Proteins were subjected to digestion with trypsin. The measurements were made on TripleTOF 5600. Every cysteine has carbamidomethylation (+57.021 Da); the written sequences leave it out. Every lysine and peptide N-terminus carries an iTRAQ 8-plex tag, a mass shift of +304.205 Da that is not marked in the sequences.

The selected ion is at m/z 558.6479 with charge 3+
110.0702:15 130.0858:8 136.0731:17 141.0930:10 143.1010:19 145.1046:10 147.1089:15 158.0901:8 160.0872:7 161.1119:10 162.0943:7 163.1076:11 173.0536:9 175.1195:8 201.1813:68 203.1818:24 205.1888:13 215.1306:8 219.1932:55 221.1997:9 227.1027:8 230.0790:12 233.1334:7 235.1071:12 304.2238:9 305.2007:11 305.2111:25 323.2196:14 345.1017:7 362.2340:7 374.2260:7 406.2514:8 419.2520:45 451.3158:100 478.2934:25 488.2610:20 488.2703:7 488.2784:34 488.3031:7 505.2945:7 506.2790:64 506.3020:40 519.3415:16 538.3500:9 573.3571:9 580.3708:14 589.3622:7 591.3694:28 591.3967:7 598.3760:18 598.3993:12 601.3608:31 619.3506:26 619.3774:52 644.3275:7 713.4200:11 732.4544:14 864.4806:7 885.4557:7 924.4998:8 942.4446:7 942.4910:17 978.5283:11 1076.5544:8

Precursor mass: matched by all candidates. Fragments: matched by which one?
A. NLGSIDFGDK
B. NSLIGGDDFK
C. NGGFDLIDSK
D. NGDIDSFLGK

Answer: B, NSLIGGDDFK.

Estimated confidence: confident
Annotation: internal GD (173.0536); intact tag (305.2111); internal GGDD (345.1017); b1+ (419.2520); y1+ (451.3158); a2+ (478.2934); b2-H2O+ (488.2784); b2+ (506.2790); y2-H2O+ (580.3708); a3+ (591.3694); y2+ (598.3760); b3-H2O+ (601.3608); y9-H2O++ (619.3506); b3+ (619.3774); y3+ (713.4200); b4+ (732.4544); y5+ (885.4557); y6+ (942.4910); b8+ (1076.5544)